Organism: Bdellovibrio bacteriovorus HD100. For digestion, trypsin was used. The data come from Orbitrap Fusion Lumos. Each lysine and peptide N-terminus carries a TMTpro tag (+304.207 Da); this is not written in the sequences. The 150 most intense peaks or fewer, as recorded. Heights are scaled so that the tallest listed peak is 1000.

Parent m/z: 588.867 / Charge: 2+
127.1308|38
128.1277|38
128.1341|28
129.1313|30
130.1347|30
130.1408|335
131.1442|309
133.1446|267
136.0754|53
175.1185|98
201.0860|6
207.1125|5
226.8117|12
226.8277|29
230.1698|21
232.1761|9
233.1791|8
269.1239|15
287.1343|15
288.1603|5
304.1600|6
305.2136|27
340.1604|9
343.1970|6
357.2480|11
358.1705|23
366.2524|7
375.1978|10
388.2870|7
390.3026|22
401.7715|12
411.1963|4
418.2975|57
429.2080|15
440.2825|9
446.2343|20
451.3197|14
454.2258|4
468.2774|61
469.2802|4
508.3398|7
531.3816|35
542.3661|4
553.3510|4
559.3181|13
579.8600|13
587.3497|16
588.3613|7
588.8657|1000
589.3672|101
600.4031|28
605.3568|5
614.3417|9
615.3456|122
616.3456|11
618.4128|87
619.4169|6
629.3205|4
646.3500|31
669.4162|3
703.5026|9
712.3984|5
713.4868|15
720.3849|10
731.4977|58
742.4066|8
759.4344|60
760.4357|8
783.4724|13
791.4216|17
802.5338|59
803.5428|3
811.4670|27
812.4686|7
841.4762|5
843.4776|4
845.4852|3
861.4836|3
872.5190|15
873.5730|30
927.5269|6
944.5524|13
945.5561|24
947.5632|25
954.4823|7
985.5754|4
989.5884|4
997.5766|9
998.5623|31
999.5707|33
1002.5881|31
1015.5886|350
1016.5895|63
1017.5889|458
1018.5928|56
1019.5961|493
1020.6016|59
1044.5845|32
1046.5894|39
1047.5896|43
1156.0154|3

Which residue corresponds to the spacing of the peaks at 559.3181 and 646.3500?
Subtraction gives 87.0319, which matches the residue mass of serine (S) (87.0320).

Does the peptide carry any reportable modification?
No, there is none to report.

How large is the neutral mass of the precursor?
The neutral mass is 1175.719 Da, from (m/z − 1.00728) × 2.

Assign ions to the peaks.
y1 +R at 175.1185; y2 +E at 304.1600; y3 +A at 375.1978; y4 +A at 446.2343; y5 +I at 559.3181; y6 +S at 646.3500; y7 +L at 759.4344; b1 +L at 418.2975; b2 +L at 531.3816; b3 +S at 618.4128; b4 +I at 731.4977; b5 +A at 802.5338; b6 +A at 873.5730; y2-NH3 at 287.1343; y3-NH3 at 358.1705; y4-NH3 at 429.2080; y6-NH3 at 629.3205; y7-NH3 at 742.4066; b3-H2O at 600.4031; b4-H2O at 713.4868; a1 at 390.3026; a4 at 703.5026; precursor-H2O 2+ at 579.8600; precursor 2+ at 588.8657; int. SIAA at 343.1970; whole tag at 305.2136; reporter at 127.1308; reporter at 128.1277; reporter at 128.1341; reporter at 129.1313; reporter at 130.1347; reporter at 130.1408; reporter at 131.1442; reporter at 133.1446; precursor 2+ isotope at 589.3672; b3 isotope at 619.4169; y7 isotope at 760.4357; b5 isotope at 803.5428

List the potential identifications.
LLSIAAER (prob. 99%)

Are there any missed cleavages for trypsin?
No site was missed.

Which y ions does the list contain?
y1, y2, y3, y4, y5, y6 and y7.

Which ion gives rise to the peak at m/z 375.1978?
The ion y3 gives the peak at m/z 375.1978; it corresponds to the last 3 residues (AER), charge 1+.

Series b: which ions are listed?
b1, b2, b3, b4, b5 and b6.